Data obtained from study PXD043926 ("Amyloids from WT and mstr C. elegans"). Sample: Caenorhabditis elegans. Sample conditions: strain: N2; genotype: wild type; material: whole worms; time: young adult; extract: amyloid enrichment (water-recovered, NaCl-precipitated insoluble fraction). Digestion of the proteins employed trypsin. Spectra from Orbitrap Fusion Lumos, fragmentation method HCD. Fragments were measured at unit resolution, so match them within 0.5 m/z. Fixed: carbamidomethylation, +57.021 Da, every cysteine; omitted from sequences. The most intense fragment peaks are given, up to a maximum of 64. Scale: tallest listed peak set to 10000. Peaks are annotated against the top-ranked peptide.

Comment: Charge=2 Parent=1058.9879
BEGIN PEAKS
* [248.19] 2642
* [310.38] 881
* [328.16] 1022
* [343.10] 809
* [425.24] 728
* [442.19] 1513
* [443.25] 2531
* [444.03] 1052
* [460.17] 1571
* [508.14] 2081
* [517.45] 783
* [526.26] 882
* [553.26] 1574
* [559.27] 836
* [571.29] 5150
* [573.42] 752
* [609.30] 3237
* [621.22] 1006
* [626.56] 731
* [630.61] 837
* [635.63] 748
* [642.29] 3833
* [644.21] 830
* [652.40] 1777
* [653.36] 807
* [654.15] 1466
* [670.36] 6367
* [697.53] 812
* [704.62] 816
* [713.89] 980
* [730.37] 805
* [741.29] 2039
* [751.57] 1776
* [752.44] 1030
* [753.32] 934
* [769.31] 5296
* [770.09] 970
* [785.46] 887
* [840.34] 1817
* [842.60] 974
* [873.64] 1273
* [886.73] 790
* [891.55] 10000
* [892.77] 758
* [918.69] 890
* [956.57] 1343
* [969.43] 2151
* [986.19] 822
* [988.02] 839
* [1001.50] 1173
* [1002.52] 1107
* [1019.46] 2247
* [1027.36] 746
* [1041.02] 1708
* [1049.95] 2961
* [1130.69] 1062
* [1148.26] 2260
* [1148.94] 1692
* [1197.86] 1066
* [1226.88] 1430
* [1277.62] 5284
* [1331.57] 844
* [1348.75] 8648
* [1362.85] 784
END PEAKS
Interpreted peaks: 248.19 is y2 | 508.14 is y4 | 609.30 is y5 | 891.55 is y8 | 1019.46 is y9 | 1277.62 is y11 | 1348.75 is y12 | 328.16 is b3 | 443.25 is b4 | 571.29 is b5 | 670.36 is b6 | 769.31 is b7 | 840.34 is b8 | 969.43 is b9 | 1331.57 is y12-17 | 886.73 is y16-18^2 | 425.24 is b4-18 | 553.26 is b5-18 | 652.40 is b6-18 | 751.57 is b7-18 | 642.29 is a6 | 741.29 is a7 | 1001.50 is y9-18 or y18-18^2 | 1049.95 is precursor-18^2
Shortlist: {"PTEDQVVAEEQPNATMETK": "99%"}
PTMs: none; Theoretical neutral mass: 2115.9630 Da; Explained intensity: 65%; Taxon: Caenorhabditis elegans; Termini: one end was not made by the enzyme; Residues whose order the peaks leave open: P1-E3, P12-A14, M16-E17, T18-K19